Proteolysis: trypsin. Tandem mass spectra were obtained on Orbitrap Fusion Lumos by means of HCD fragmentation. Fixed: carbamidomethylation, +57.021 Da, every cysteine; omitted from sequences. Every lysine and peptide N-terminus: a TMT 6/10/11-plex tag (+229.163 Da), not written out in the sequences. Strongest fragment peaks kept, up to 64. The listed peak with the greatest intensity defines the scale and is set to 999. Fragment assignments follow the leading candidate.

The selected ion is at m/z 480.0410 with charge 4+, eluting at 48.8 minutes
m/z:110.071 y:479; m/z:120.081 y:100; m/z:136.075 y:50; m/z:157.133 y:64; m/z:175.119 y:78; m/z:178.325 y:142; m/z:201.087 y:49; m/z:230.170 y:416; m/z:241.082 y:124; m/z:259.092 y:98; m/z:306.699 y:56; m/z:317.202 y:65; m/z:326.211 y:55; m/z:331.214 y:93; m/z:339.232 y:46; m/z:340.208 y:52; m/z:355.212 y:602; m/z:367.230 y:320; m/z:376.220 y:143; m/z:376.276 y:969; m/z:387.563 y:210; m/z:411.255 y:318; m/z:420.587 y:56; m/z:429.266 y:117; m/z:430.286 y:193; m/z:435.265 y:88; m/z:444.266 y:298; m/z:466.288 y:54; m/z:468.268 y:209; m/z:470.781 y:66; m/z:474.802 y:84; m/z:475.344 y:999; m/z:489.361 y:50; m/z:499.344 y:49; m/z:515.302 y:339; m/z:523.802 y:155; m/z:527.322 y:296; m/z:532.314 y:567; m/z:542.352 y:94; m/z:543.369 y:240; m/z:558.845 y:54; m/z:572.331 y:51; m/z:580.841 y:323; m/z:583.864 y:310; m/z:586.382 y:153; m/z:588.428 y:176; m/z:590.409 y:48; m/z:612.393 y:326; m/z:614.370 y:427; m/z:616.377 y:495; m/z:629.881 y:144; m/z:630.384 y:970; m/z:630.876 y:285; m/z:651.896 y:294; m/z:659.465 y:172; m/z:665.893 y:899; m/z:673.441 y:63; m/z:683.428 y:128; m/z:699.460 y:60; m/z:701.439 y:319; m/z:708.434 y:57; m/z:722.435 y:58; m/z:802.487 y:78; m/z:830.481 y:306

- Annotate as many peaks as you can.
  175.119 y1, 468.268 y4, 470.781 y6 2+, 527.322 y7 2+, 583.864 y8 2+, 435.265 y9 3+, 444.266 b2, 515.302 b3, 614.370 b4, 376.220 b5 2+, 110.071 H immonium, 230.170 whole tag

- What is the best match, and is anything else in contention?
  VDAVHLLKDHVGR, probability 0.99

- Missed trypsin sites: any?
  The missed-cleavage count is 1, with no cut after K8.

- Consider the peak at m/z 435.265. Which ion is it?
  That's y9 3+ at m/z 435.265, in other words the last 9 residues (HLLKDHVGR), charge 3+.

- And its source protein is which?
  RNA-binding protein 12 (RBM12, Q9NTZ6), residues 329 to 341.